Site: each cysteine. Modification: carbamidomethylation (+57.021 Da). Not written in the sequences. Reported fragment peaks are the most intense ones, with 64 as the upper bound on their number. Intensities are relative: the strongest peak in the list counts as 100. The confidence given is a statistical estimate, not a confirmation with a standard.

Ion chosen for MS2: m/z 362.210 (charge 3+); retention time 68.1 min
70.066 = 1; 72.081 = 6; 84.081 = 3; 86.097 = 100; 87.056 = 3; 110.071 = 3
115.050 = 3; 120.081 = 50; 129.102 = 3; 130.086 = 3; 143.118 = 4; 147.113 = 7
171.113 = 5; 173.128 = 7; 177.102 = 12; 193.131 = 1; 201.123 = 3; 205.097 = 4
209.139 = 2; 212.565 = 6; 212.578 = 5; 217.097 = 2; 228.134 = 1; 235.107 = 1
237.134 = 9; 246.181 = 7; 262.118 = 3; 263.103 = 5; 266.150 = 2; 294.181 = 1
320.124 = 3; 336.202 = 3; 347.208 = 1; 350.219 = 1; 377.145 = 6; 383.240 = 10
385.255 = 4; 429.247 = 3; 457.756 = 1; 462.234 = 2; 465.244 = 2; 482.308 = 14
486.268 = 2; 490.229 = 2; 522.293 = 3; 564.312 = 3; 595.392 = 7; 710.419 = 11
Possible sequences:
1) M[+15.9949]VKDIPIPR	medium, 80%
Interpreted peaks:
| m/z | ion |
|---|---|
| 70.066 | P immonium |
| 72.081 | V immonium |
| 84.081 | K-NH3 immonium |
| 86.097 | L/I immonium |
| 193.131 | y3(2+) |
| 347.208 | a3 |
| 385.255 | y3 |
| 482.308 | y4 |
| 490.229 | b4 |
| 595.392 | y5 |
| 710.419 | y6 |

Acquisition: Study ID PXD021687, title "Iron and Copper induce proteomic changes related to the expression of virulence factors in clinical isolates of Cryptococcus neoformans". The sample analysed here came from Cryptococcus neoformans VNI. Experimental condition: strain: clinical isolate 2807 (VNI); material: cytoplasmic protein extract of yeast cells; medium: minimal medium. Proteolysis: trypsin. The spectra were recorded on Q Exactive HF.